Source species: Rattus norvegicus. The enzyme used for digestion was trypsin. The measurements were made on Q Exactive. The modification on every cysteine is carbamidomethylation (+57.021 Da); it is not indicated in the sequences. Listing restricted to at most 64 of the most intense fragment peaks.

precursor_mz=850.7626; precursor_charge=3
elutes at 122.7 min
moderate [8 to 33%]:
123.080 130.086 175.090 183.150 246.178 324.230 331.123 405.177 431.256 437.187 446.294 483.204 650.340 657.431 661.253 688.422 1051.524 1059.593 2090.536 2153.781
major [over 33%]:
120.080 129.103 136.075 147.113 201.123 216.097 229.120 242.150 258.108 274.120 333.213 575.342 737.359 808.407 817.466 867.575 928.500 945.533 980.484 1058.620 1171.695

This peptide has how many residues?
A total of 23 residues.

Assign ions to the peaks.
y1 (147.11) | y2 (246.18) | y3 (333.21) | y4 (446.29) | y5 (575.34) | y6 (688.42) | y7 (817.47) | y8 (945.53) | y9 (1058.62) | y10 (1171.70) | b7 (661.25) | y1-H2O (129.10) | y1-NH3 (130.09) | y8-NH3 (928.50) | a2 (175.09) | int(LS) (201.12) | int(SQ) (216.10) | int(EV) (229.12) | int(LQ) (242.15) | int(QE) (258.11) | int(SQD) (331.12) | int(FQE) (405.18) | immonium F (120.08)

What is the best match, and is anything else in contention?
#1 AMSQDGASQFQEVILQELELSVK	0.99

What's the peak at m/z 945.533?
It is y8 at m/z 945.533: the last 8 residues (QELELSVK), charge 1+.

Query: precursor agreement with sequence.
The calculated m/z equals 850.7634; accordingly, the error equals -0.9 ppm.

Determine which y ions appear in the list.
y1, y2, y3, y4, y5, y6, y7, y8, y9 and y10.